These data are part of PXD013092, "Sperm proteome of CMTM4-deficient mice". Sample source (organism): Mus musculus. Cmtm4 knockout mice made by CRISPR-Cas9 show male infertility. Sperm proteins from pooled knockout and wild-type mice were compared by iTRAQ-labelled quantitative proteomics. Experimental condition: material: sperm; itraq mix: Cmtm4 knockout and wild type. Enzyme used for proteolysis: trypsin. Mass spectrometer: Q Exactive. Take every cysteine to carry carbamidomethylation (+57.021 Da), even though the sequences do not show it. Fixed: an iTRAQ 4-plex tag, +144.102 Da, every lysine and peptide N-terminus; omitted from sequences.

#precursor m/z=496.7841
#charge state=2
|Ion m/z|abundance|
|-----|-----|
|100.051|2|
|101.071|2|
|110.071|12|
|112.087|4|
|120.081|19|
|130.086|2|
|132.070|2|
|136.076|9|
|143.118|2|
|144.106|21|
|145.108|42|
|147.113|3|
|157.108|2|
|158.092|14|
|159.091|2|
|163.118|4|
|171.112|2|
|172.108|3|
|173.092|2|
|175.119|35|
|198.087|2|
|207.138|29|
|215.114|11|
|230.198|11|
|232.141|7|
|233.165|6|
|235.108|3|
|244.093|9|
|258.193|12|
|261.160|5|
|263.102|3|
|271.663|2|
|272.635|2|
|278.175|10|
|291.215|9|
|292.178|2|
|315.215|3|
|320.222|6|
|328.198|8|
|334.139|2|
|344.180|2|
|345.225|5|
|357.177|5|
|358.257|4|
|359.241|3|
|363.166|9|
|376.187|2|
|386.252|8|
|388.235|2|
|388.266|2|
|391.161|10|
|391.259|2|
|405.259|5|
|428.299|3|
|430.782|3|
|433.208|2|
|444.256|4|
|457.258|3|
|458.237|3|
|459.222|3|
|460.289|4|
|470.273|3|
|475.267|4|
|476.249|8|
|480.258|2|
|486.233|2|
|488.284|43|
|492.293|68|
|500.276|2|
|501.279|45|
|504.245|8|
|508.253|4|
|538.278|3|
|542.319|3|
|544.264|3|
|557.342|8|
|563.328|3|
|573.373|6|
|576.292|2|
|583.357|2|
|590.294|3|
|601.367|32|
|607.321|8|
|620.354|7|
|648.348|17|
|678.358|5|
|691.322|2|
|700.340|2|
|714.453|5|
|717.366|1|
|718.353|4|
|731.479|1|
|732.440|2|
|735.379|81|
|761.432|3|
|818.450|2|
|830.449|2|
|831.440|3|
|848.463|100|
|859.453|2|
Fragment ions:
mz,ion
175.119,y1
232.141,y2
345.225,y3
492.293,y4
607.321,y5
678.358,y6
735.379,y7
258.193,b1
315.215,b2
386.252,b3
501.279,b4
648.348,b5
761.432,b6
818.450,b7
157.108,y1-H2O
158.092,y1-NH3
215.114,y2-NH3
328.198,y3-NH3
475.267,y4-NH3
590.294,y5-NH3
717.366,y7-H2O
718.353,y7-NH3
230.198,a1
358.257,a3
620.354,a5
143.118,LG-CO internal
171.112,LG internal
233.165,FL-CO internal
235.108,DF-CO internal
244.093,GAD internal
261.160,FL internal
263.102,DF internal
334.139,ADF internal
376.187,DFL internal
391.161,GADF internal
433.208,DFLG internal
112.087,imm. R-NH3
120.081,imm. F
145.108,intact tag
Candidate: IGADFLGR
Confidence: 99%
Modifications: only the fixed ones; Calculated mass: 991.5573 Da; Error: -3.6 ppm; Backbone bonds with an ion: 7 of 7; Protein: Aspartate aminotransferase, cytoplasmic (Got1, P05201); Residues: 115-122; Measured neutral mass: 991.554 Da